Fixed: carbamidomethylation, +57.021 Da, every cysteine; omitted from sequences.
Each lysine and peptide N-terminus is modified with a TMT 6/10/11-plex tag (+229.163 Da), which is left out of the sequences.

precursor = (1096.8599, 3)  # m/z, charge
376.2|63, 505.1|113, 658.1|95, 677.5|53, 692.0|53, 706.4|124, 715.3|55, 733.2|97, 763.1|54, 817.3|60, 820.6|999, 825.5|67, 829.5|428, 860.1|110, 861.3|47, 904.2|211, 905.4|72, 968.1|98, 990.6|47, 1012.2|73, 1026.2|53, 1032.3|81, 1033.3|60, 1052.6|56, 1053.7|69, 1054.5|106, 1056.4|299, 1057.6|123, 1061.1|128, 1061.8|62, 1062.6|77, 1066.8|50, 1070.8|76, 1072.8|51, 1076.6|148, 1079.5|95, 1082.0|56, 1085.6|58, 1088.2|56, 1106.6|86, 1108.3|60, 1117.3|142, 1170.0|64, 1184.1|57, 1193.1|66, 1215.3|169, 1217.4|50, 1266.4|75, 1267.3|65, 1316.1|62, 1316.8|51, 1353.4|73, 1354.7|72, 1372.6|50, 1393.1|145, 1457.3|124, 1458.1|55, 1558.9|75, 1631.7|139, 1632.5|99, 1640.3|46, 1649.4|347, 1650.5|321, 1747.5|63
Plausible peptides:
1. FWEVISDE(-h2o)HGIDPSGNYVGDSDLQLER (prob. 0.30)
2. FWEVISD(-h2o)EHGIDPSGNYVGDSDLQLER (prob. 0.30)
3. FWEVIS(-h2o)DEHGIDPSGNYVGDSDLQLER (prob. 0.25)
The peaks do not settle the modification site.
Source protein: Tubulin beta-3 chain (Tubb3, Q9ERD7)
Position in protein: 20-46
Species: Mus musculus
Precursor neutral mass: 3287.558 Da
Peak identities under the best match:
  820.6 b12++
  1649.4 y15+
  1650.5 y15+ isotope
  904.2 b5+
  1215.3 b20++
  706.4 b10++
  860.1 y7+
  968.1 y18++
  733.2 y13++
  1079.5 b17++
  658.1 y5+
  1106.6 b7+
  1032.3 y9+
  1193.1 y22++
  1316.1 b22++
  1033.3 y9+ isotope
  692.0 b3+
  1372.6 b23++
  1217.4 b8+
  861.3 y7+ isotope

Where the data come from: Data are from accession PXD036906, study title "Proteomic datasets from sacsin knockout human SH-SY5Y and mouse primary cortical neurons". Species of origin: Mus musculus. The digestion used trypsin. These are CID spectra. Fragment masses are of low resolution, good to about 0.5 m/z.